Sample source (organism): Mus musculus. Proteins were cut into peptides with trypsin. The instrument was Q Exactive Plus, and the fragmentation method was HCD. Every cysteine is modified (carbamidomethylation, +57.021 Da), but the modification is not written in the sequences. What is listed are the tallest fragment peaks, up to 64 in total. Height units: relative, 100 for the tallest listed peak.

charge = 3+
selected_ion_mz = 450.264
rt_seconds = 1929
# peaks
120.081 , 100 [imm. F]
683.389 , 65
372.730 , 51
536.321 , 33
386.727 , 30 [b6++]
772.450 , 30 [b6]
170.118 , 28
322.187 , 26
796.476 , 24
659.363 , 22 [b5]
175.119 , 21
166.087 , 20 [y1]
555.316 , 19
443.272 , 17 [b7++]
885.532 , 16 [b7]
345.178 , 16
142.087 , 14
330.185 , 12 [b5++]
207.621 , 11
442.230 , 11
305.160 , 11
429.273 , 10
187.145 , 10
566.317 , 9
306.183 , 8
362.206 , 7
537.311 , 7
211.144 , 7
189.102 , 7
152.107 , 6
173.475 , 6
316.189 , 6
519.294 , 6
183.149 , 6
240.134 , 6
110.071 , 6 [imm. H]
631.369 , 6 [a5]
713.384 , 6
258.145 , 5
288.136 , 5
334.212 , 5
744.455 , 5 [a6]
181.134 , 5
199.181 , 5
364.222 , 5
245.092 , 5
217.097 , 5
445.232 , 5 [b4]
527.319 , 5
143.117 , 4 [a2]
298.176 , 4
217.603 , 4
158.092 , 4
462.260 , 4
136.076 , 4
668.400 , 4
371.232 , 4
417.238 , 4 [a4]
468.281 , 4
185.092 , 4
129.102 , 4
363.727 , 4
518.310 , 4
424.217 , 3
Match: GLHHK[hydroxyisobutyryl]ILLANF
Match confidence: 0.90
Mods: hydroxyisobutyrylation on K5
Formula: C64H101N17O15
Explained intensity: 34%
Bond coverage: 5 of 10
Neutral mass: 1347.770 Da
Residues whose order the peaks leave open: G1-H4, L8-N10